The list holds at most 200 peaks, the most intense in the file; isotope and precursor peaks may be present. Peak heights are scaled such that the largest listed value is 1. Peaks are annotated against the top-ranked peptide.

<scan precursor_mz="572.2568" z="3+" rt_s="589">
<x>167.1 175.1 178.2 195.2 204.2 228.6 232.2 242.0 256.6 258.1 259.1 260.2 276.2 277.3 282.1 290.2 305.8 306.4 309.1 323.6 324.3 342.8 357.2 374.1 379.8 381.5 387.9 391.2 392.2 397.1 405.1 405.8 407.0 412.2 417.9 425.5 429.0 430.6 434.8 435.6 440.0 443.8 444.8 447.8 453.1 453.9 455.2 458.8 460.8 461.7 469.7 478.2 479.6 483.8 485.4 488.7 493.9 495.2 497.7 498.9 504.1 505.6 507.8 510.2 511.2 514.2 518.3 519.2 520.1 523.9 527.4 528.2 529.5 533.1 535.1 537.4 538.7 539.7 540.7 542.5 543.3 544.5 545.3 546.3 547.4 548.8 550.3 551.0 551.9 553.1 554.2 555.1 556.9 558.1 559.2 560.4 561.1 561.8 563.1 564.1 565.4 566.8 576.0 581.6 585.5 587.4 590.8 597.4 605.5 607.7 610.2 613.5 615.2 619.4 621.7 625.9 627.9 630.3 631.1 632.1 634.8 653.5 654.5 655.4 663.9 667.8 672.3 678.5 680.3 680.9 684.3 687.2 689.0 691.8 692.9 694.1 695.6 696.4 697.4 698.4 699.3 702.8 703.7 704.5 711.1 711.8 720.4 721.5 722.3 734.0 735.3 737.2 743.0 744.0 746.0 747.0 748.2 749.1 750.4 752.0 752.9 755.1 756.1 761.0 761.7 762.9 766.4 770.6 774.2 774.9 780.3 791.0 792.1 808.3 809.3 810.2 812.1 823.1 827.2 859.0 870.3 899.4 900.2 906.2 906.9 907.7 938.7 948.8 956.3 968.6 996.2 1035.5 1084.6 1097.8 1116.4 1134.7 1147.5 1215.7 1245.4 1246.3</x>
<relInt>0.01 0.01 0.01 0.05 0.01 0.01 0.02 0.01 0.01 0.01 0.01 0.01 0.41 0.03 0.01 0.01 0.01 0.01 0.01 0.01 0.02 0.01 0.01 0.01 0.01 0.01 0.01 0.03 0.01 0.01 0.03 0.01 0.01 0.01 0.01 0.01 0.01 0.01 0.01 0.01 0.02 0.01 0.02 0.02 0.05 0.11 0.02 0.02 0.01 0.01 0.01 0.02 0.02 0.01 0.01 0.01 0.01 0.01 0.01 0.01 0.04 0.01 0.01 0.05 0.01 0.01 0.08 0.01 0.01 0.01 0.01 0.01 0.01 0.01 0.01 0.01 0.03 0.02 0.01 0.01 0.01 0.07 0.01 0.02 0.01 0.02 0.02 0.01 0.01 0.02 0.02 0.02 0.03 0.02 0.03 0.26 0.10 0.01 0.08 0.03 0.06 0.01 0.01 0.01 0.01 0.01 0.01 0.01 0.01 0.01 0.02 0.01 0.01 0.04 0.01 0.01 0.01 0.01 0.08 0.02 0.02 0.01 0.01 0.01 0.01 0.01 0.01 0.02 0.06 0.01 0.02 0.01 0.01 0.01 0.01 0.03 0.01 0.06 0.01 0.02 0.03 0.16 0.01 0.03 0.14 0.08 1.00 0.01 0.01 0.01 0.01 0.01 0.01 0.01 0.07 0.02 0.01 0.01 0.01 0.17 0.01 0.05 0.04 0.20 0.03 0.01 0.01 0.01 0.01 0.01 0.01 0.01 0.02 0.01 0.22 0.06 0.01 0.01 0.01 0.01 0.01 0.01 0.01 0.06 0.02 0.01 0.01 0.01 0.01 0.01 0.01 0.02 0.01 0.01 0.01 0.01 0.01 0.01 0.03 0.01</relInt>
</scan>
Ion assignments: y2 = 276.2, y3 = 391.2, y4 = 478.2, y5 = 565.4, y6 = 680.3, y9^2+ = 510.2, y13^2+ = 761.0, b2 = 195.2, b4 = 453.1, b9 = 1035.5, b9^2+ = 518.3, b11^2+ = 619.4, b13^2+ = 720.4, y13-H2O^2+ = 752.0, b5-H2O = 563.1, b13-H2O^2+ = 711.1, y8^2+ or b8^2+ = 453.9, y7 or b7 = 809.3, y3 M+1 = 392.2, b5-H2O M+1 = 564.1
Best match: GHEEKDLPEDSSDTR
Confidence: almost certain
Modifications: none; Calculated mass: 1713.7442 Da; Mass error: +2.6 ppm; Matched intensity: 49%; Backbone bonds with an ion: 8 of 14; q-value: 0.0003; From protein: LamG domain-containing protein (Amuc_1989, B2UNT4); Position in protein: 400-414; Taxon: Akkermansia muciniphila; Precursor neutral mass: 1713.749 Da; Order not shown by the fragments: G1-H2, K5-D6, L7-E9, T14-R15

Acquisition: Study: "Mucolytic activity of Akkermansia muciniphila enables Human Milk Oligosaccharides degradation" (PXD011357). Source species: Akkermansia muciniphila ATCC BAA-835. The study asks whether Akkermansia muciniphila can grow on human milk and degrade human milk oligosaccharides using its mucin-degrading enzymes. Label-free proteomics compared cells grown in basal medium with purified mucin (15 h) against cells grown with 10% human milk (48 h), with 4 biological replicates each and each gel lane cut into three slices. Proteins were proteolysed with trypsin. The spectra come from LTQ Orbitrap, and fragmentation was by CID. Expect fragment mass errors of up to 0.5 m/z.